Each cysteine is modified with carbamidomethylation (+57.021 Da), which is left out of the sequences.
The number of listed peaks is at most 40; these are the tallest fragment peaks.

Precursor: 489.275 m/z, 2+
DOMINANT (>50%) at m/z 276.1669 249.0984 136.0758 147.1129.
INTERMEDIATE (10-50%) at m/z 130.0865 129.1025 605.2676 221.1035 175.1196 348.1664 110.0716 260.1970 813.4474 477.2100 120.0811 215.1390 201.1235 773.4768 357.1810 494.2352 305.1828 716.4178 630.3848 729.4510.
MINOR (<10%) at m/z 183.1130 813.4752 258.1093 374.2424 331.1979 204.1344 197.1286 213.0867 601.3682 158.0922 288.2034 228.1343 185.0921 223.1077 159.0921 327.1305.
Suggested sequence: (pyro)-QHVEQILK 0.99
Mods: cyclisation to pyroglutamate on the N-terminus
Chemical formula: C44H72N12O13
Bonds covered: 6 of 7
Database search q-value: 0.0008
Measured neutral mass: 976.535 Da
Residues whose order the peaks leave open: Q1-H2
Explained peaks:
110.0716: H immonium
129.1025: y1-H2O
130.0865: y1-NH3
147.1129: y1
221.1035: a2
249.0984: b2
258.1093: internal EQ
260.1970: y2
348.1664: b3
477.2100: b4
494.2352: internal HVEQ
605.2676: b5
630.3848: y5
729.4510: y6

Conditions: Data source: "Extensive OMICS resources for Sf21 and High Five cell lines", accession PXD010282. Species listed for the study: Spodoptera frugiperda and Trichoplusia ni. The protease here was trypsin. Charge deconvolution was applied to those fragments whose charge was readable.